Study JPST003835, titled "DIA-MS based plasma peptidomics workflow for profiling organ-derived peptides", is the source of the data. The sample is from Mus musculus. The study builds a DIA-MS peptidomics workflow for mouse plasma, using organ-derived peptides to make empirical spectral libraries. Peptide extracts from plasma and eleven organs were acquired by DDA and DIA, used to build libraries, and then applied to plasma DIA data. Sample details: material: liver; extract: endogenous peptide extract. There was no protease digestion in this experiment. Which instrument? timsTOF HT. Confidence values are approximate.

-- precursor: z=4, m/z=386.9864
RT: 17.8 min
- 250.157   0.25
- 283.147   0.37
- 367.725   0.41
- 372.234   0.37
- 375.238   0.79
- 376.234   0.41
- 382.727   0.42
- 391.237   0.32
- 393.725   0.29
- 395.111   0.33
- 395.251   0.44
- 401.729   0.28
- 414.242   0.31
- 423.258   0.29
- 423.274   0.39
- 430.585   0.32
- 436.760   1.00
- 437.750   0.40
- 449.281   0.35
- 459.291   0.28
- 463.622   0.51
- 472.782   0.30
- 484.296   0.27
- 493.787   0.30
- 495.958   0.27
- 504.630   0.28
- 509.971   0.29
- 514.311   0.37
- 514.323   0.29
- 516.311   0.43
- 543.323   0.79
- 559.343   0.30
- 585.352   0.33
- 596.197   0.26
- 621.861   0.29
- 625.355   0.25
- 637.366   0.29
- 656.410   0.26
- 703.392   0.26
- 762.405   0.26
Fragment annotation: 436.760 = b7²⁺, 375.238 = y3, 395.251 = b3-NH3, 382.727 = prec-NH3⁴⁺, 372.234 = b6²⁺, 514.311 = y4-NH3, 585.352 = y5-NH3, 430.585 = y11³⁺, 493.787 = y9²⁺, 559.343 = b4, 401.729 = y7²⁺
Matches: {"RVRFLAEAARSLR": "probable, 90%"}
Chemical formula: C67H117N25O17 | Theoretical neutral mass: 1543.9059 Da | Precursor error: +6.8 ppm | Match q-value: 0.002 | Taxon: Mus musculus | Residues the ladder does not order: R1-V2, R3-F4, L5-A6, A8-R10, S11-R13